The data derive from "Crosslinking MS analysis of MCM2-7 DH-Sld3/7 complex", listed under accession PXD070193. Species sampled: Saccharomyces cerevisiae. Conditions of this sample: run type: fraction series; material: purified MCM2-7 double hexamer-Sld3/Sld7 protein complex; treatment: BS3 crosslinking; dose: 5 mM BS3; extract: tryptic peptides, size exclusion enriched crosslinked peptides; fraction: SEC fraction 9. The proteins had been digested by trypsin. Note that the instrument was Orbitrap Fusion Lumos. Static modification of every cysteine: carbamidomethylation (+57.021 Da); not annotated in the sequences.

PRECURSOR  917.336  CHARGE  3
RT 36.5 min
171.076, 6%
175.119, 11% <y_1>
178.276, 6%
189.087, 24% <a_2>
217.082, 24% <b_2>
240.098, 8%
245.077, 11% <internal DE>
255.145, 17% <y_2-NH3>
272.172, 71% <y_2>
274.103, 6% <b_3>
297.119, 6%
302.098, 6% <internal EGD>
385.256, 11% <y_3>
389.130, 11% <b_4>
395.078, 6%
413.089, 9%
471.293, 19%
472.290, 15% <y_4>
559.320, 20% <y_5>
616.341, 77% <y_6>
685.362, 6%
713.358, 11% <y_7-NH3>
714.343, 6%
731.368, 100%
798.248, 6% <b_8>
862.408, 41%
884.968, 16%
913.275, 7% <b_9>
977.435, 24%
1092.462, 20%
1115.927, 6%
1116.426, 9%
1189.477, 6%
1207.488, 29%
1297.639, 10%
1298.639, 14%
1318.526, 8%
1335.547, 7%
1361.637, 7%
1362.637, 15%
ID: SEGDEGQADDDEQQDDDM[+15.9949]NGSSLPR + an aluminium ion in place of three protons (+23.958 Da) (site open), 0.40 / anything else, 0.60